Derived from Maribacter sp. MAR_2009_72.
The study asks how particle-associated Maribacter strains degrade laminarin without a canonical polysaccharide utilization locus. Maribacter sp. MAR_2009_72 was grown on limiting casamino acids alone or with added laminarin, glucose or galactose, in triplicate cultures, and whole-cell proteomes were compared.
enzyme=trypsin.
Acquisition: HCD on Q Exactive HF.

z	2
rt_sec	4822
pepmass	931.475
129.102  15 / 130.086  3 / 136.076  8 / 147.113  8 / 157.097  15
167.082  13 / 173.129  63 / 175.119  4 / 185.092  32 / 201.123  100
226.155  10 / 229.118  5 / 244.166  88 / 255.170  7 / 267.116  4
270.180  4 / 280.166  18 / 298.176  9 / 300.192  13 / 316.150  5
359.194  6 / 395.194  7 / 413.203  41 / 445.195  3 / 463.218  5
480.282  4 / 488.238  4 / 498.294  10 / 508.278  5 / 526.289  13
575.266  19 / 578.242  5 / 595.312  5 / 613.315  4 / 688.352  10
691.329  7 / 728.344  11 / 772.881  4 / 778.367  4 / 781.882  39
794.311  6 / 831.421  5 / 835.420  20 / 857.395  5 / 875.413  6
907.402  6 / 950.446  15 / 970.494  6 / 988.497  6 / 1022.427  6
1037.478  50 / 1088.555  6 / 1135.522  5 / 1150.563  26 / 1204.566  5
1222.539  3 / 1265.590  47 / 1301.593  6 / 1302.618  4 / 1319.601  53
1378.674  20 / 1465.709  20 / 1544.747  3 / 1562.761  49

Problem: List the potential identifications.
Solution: SLVPSVDLTDFLSEDPK
Estimated confidence: near certain

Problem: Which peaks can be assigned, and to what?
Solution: 147.113 is y1; 244.166 is y2; 359.194 is y3; 488.238 is y4; 575.266 is y5; 688.352 is y6; 835.420 is y7; 950.446 is y8; 1378.674 is y12; 1465.709 is y13; 1562.761 is y14; 781.882 is y14^2+; 831.421 is y15^2+; 201.123 is b2; 300.192 is b3; 129.102 is y1-H2O; 130.086 is y1-NH3; 226.155 is y2-H2O; 1544.747 is y14-H2O; 772.881 is y14-H2O^2+; 173.129 is a2; 157.097 is int(PS-CO); 167.082 is int(PS-H2O); 185.092 is int(PS); 229.118 is int(DL); 445.195 is int(DLTD); 463.218 is int(DFLS); 613.315 is int(PSVDLT)

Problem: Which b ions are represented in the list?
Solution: b2 and b3.

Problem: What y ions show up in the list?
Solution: y1, y2, y3, y4, y5, y6, y7, y8, y12, y13, y14 and y15.

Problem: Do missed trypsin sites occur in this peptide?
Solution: No site was missed.

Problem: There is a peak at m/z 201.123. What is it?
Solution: m/z 201.123 is assigned as b2, that is, the first 2 residues (SL), charge 1+.